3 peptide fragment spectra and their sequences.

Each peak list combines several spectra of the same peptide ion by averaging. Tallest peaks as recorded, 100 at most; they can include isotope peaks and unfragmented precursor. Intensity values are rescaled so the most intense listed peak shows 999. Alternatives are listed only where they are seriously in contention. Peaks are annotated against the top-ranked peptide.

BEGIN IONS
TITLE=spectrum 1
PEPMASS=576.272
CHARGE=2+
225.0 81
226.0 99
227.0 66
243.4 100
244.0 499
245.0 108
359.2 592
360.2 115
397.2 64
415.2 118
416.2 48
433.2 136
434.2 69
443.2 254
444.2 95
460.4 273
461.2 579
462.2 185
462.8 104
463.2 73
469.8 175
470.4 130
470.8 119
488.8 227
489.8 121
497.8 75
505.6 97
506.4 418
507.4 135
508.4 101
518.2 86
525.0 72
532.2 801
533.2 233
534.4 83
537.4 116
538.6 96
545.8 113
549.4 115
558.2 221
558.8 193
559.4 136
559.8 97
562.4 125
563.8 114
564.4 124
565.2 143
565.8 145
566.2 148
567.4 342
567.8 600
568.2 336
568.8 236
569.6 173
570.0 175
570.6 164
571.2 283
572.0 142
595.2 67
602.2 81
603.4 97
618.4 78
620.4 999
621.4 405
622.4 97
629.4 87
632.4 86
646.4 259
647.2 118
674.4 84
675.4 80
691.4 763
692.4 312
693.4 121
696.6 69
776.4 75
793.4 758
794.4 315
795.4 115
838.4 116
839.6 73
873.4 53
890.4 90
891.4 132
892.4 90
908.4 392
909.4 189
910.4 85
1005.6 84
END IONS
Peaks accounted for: 244.0 y2, 359.2 y3, 360.2 y3 13C, 433.2 a4, 443.2 b4-H2O, 461.2 b4, 462.2 b4 13C, 470.4 y8++, 506.4 y4, 507.4 y4 13C, 532.2 b5, 533.2 b5 13C, 567.4 prec-H2O++, 618.4 a6, 620.4 y5, 621.4 y5 13C, 646.4 b6, 691.4 y6, 692.4 y6 13C, 776.4 b7-NH3, 793.4 b7, 794.4 b7 13C, 838.4 y7, 839.6 y7 13C, 890.4 b8-H2O, 891.4 b8-NH3, 892.4 b8-NH3 13C, 908.4 b8, 909.4 b8 13C
Hits:
* Q[-17.0265]TTFANFDPK - very high
Modified residues: cyclisation to pyroglutamate on Q1 | Taxon: Danio rerio

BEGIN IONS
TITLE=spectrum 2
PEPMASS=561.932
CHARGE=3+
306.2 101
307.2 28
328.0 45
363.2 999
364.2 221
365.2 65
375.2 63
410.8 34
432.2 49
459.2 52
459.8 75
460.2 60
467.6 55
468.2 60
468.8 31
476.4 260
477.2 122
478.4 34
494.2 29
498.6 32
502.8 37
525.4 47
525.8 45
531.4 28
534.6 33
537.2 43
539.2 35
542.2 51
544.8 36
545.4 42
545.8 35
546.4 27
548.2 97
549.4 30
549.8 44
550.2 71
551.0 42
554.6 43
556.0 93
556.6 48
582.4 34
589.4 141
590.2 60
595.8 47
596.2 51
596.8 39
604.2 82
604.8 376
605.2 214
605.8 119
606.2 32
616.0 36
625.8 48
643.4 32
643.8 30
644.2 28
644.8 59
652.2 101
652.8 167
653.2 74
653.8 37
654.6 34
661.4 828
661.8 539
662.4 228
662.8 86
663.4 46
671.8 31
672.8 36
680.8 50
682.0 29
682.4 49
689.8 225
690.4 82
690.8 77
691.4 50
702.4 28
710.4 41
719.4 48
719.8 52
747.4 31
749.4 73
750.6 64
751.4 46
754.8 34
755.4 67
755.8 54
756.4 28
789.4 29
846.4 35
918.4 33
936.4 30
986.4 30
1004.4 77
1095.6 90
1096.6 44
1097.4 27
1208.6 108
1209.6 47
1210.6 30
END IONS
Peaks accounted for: 306.2 y2, 363.2 y3, 364.2 y3 13C, 410.8 y7++, 432.2 b4, 476.4 y4, 548.2 b10++, 556.0 prec-H2O+++, 589.4 y5, 604.8 b11++, 661.4 b12++, 689.8 b13++, 719.4 y13++, 1095.6 b10, 1096.6 b10 13C, 1208.6 b11, 1209.6 b11 13C
Hits:
* VFANTEDSAC[+57.0215]LLGMR - very high
Modified residues: carbamidomethylation on C10

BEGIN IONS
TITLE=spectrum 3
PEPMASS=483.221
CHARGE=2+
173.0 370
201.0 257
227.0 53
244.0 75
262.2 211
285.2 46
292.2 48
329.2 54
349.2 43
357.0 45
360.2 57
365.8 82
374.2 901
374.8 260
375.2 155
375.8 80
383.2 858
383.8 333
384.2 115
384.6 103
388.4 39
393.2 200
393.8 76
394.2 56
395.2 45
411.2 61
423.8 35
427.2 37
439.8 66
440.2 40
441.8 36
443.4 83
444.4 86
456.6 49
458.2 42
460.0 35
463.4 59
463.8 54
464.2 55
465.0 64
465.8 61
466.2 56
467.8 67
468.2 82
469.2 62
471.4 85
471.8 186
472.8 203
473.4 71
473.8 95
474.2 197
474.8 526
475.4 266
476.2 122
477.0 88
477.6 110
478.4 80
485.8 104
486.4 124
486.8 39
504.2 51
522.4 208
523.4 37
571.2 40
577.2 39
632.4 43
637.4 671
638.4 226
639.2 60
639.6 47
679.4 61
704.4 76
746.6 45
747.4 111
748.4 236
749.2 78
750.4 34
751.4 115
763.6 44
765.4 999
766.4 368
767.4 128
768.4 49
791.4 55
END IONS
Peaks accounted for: 173.0 a2, 201.0 b2, 262.2 y2, 329.2 b3, 383.2 y6++, 393.2 y3, 427.2 b4-NH3, 444.4 b4, 474.2 prec-H2O++, 504.2 y4-H2O, 522.4 y4, 523.4 y4 13C, 637.4 y5, 638.4 y5 13C, 704.4 b6, 747.4 y6-H2O, 748.4 y6-NH3, 765.4 y6, 766.4 y6 13C, 791.4 b7
Hits:
* SLQDEMSR - very high
Modified residues: none | Taxon: Danio rerio

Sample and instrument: The sample was prepared from Danio rerio. Spectra were acquired by CID fragmentation. MS2 resolution: low (0.5 m/z tolerance).